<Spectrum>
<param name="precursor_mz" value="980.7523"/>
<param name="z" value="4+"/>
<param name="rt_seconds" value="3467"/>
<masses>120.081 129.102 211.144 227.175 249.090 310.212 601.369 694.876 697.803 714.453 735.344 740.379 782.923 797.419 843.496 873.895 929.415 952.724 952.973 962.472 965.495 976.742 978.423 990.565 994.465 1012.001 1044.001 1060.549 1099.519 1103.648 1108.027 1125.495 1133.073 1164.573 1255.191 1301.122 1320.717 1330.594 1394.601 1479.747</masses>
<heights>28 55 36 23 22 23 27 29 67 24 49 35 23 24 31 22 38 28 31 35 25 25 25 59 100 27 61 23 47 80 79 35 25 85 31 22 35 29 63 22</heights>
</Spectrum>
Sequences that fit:
  IPVKYLEFISEC(+57.02)IIQVLQSKHPGDFGADAQGAM(+15.99)NK (confident)
Modified residues: carbamidomethylation on C12 and oxidation on M33
Formula: C175H275N45O53S2
Calculated mass: 3918.9648 Da
Error: +3.9 ppm
Matched intensity: 79%
Bonds covered: 18 of 34
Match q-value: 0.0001
Species: Homo sapiens
Observed mass: 3918.980 Da
Explained peaks: {"y7": 735.344, "y10 +GAD": 978.423, "y11 +F": 1125.495, "y14 +PGD": 1394.601, "y14^2": 697.803, "y17^2 +SKH": 873.895, "y19^2 +LQ": 994.465, "y20^2 +V": 1044.001, "y21^2 +Q": 1108.027, "y22^2 +I": 1164.573, "y24^2 +C(+57.02)I": 1301.122, "b2 +IP": 211.144, "b3 +V": 310.212, "b5 +KY": 601.369, "b6 +L": 714.453, "b7 +E": 843.496, "b8 +F": 990.565, "b9 +I": 1103.648, "b12 +SEC(+57.02)": 1479.747, "b12^2": 740.379, "y1-H2O": 129.102, "y14-CH4SO": 1330.594, "y18-NH3^2": 929.415, "y19-CH4SO^2": 962.472, "y20-CH4SO^2": 1012.001, "y21-NH3^2": 1099.519, "internal-II": 227.175, "imm(F)": 120.081}

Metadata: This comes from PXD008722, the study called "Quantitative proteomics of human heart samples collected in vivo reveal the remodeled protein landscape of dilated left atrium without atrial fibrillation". The origin of the sample is Homo sapiens. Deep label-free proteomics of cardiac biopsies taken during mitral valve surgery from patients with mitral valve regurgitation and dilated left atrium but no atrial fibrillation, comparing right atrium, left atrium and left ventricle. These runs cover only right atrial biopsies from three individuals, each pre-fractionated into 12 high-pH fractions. Digest: trypsin. The measurements used Q Exactive as the mass spectrometer and HCD for fragmentation.